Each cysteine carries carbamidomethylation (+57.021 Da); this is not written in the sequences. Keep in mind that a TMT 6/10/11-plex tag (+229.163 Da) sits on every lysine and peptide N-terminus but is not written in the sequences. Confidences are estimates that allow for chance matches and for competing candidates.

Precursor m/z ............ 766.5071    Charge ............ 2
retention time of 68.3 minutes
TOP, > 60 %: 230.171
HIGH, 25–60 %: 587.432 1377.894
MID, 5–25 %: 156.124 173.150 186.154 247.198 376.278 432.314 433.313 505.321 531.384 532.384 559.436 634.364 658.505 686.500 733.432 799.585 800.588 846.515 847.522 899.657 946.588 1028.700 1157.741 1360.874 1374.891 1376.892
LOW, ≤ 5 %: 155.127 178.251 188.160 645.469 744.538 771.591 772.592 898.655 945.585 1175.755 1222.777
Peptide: KVLVEEK (0.99)
Chemical formula: C62[13C]12H129N12[15N]3O18; Theoretical neutral mass: 1530.9954 Da; Bond coverage: 6 of 6; Protein's organism: Desulfitobacterium hafniense
What each peak is:
m/z 230.171: tag ion
m/z 376.278: y1+
m/z 505.321: y2+
m/z 559.436: a1+
m/z 587.432: b1+
m/z 634.364: y3+
m/z 658.505: a2+
m/z 686.500: b2+
m/z 733.432: y4+
m/z 771.591: a3+
m/z 799.585: b3+
m/z 846.515: y5+
m/z 898.655: b4+
m/z 945.585: y6+

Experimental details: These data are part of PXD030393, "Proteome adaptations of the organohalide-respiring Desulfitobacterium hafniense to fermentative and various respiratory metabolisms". Sample from Desulfitobacterium hafniense DCB-2. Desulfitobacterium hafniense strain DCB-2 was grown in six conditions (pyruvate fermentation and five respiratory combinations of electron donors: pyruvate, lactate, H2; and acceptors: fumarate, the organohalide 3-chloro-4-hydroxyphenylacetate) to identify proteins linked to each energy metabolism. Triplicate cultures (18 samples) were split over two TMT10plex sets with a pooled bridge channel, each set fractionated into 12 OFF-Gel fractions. The sample: strain: DCB-2; material: cells; extract: OFF-Gel peptide fraction; fraction: 07. Digest: trypsin. Note that the data were acquired on Orbitrap Fusion Lumos with HCD fragmentation.